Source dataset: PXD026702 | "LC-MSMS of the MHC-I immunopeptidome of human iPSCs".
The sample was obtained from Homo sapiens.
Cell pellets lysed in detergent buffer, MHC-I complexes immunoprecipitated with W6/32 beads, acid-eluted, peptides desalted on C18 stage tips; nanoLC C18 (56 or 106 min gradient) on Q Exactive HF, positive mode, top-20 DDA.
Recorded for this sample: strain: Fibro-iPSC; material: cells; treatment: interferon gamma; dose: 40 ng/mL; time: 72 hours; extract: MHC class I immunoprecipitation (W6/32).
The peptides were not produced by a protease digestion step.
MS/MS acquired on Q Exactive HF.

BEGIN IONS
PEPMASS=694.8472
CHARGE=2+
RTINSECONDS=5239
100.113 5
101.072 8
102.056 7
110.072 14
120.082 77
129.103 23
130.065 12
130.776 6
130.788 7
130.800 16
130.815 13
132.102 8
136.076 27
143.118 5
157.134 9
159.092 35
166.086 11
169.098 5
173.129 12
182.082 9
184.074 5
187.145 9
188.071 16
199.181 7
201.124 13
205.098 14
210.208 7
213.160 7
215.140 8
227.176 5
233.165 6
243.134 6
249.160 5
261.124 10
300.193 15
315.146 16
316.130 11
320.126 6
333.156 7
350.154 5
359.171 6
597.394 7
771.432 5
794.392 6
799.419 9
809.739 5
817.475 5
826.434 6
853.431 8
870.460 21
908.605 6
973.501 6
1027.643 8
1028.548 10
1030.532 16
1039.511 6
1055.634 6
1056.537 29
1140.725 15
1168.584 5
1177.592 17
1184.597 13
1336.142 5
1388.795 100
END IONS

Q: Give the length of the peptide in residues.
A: Residue count: 12.

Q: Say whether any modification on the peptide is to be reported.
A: No, none to report.

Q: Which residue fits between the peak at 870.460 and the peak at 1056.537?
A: With a residue mass of 186.079, tryptophan (W) matches the gap of 186.077.

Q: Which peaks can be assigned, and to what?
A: y1+ = 205.098; y2+ = 333.156; y8+ = 973.501; y9+ = 1030.532; y10+ = 1177.592; b3+ = 359.171; b8+ = 799.419; b9+ = 870.460; b10+ = 1056.537; b11+ = 1184.597; y2-H2O+ = 315.146; y2-NH3+ = 316.130; b9-NH3+ = 853.431; b10-NH3+ = 1039.511; a8+ = 771.432; a10+ = 1028.548; imm. Q = 101.072; imm. F = 120.082; imm. W = 159.092

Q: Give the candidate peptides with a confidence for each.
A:
- NPFGGRGLAWQW (almost certain)

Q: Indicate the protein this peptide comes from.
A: Sphingosine kinase 2 (SPHK2, Q9NRA0), residues 188 to 199.

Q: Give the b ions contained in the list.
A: b3, b8, b9, b10 and b11.

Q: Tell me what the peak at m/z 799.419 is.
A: Peak m/z 799.419 -> b8+: the first 8 residues (NPFGGRGL), charge 1+.

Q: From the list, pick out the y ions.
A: y1, y2, y8, y9 and y10.